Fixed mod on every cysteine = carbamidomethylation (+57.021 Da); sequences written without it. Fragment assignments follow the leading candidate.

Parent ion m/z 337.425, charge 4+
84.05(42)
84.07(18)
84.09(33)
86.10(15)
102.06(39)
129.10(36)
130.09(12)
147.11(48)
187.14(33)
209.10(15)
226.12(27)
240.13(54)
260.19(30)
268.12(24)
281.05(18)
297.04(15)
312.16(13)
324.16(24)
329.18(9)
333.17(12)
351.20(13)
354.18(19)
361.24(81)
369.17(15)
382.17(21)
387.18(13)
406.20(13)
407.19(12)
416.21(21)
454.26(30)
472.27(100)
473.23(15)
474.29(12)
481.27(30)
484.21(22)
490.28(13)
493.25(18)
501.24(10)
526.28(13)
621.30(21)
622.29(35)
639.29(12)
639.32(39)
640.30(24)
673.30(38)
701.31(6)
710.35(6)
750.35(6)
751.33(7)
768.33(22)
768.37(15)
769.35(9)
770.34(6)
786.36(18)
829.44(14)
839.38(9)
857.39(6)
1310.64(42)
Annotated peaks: a1 at 102.06 | y1-18 at 129.10 | y1-17 at 130.09 | y1 at 147.11 | y2 at 260.19 | b3-18 at 268.12 | parent-17^4 at 333.17 | y3 at 361.24 | internal KEE-18 at 369.17 | b4-18 at 382.17 | internal KEE at 387.18 | y4-18 at 472.27 | y4 at 490.28 | b6-18 at 639.32 | b6-17 at 640.30 | b7-18 at 768.37 | b7-17 at 769.35 | b7 at 786.36 | b8-18 at 839.38 | b8 at 857.39
Ranked matches:
1) EGVNKEEAETIK (high)
Modifications: none
Formula: C56H95N15O23
Share of listed intensity explained: 43%
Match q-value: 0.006

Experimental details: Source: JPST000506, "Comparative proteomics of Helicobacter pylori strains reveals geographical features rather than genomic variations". Recorded for this sample: organism: Helicobacter pylori. Protease: trypsin.